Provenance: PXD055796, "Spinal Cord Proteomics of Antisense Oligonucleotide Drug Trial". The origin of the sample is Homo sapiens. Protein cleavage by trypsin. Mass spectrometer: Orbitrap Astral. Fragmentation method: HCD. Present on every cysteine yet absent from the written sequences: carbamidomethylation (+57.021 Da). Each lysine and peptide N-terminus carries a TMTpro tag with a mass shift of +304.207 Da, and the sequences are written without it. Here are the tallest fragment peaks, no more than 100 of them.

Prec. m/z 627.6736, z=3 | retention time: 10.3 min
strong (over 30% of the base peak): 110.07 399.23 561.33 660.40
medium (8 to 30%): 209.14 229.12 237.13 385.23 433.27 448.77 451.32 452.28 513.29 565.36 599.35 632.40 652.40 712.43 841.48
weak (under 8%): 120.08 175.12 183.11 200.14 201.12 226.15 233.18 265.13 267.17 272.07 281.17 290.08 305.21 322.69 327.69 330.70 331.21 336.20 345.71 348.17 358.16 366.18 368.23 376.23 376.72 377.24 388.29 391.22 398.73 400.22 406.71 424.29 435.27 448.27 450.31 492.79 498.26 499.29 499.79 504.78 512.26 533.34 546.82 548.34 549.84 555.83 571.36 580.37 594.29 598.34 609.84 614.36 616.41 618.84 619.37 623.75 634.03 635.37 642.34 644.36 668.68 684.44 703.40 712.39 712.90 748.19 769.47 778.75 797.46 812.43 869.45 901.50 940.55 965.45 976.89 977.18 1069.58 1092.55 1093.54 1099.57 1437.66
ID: FFIEVECSNK
Conf.: near certain, 99%
Chemical formula: C73[13C]14H135N15[15N]4O24S
Calculated monoisotopic mass: 1879.9999 Da
Precursor mass error: -0.5 ppm
Bond coverage: 9 of 9
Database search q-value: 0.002
From protein: Cytosolic non-specific dipeptidase (CNDP2, Q96KP4)
Residues: 216-225
Organism: Homo sapiens
Fragment assignments:
mz,ion
120.08,immonium F
305.21,tag ion
406.71,y4 2+
424.29,a1
451.32,y1
452.28,b1
512.26,y6-NH3 2+
548.34,y2-NH3
565.36,y2
571.36,a2
599.35,b2
635.37,y3-NH3
652.40,y3
684.44,a3
712.43,b3
812.43,y4
841.48,b4
940.55,b5
1069.58,b6